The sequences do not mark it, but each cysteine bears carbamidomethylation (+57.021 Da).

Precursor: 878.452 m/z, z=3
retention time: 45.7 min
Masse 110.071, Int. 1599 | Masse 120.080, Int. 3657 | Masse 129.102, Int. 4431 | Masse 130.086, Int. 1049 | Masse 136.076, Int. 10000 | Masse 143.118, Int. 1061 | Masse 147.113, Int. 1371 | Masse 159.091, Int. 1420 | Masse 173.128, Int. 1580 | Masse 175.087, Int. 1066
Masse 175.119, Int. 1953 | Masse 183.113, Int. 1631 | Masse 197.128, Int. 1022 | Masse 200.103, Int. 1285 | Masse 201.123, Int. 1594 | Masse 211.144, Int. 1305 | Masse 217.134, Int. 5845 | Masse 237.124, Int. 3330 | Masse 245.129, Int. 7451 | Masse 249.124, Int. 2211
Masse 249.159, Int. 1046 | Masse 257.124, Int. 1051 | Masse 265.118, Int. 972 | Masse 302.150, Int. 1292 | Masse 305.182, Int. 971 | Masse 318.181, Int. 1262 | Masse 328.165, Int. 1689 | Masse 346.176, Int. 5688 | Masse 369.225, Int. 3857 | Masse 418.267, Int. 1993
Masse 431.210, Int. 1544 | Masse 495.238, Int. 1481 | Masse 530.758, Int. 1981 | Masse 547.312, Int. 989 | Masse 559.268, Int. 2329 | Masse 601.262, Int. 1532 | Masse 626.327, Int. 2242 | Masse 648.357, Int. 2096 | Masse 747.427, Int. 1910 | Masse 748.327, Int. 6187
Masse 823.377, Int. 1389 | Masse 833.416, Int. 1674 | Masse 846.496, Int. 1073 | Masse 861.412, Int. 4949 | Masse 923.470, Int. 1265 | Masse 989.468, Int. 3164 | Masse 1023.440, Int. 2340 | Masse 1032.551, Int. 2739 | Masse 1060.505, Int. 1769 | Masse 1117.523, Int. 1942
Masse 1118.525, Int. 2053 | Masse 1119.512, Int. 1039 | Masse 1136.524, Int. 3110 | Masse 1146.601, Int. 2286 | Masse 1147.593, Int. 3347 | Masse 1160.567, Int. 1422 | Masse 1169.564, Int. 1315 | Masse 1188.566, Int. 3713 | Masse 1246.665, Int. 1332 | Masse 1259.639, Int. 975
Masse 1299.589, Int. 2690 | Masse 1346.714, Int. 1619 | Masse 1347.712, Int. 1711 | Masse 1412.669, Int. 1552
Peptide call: READEFIQAGAVTVNGEVVTELGTK
Confidence: confident
Other possibilities: none found
PTMs: none | Calculated monoisotopic mass: 2632.3344 Da | Intensity explained: 46% | Backbone bonds with an ion: 17 of 24 | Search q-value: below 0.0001 | Residues whose order the peaks leave open: R1-E5, T13-V14, G16-E17, G23-T24
Ions assigned: 147.11 [y1 +K], 305.18 [y3 +GT], 418.27 [y4 +L], 547.31 [y5 +E], 648.36 [y6 +T], 747.43 [y7 +V], 846.50 [y8 +V], 1032.55 [y10 +GE], 1146.60 [y11 +N], 1346.71 [y13 +TV], 601.26 [b5], 748.33 [b6 +F], 861.41 [b7 +I], 431.21 [b7^2], 989.47 [b8 +Q], 495.24 [b8^2], 1060.51 [b9 +A], 530.76 [b9^2], 1117.52 [b10 +G], 559.27 [b10^2], 1188.57 [b11 +A], 129.10 [y1-H2O], 130.09 [y1-NH3], 201.12 [y4-NH3^2], 833.42 [a7], 1160.57 [a11], 200.10 [int AGA], 257.12 [int QAG], 120.08 [imm. F], 1118.53 [b10 13C], 1347.71 [y13 13C]

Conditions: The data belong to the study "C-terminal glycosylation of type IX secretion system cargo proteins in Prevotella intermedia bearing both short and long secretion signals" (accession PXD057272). Origin (species): Prevotella intermedia ATCC 25611 = DSM 20706. Sample details: strain: ATCC 25611; medium: brain-heart infusion and tryptic soy broth with hemin, vitamin K and cysteine; time: 24 h growth. Proteins were subjected to digestion with trypsin. Instrument for these spectra: Orbitrap Fusion Lumos.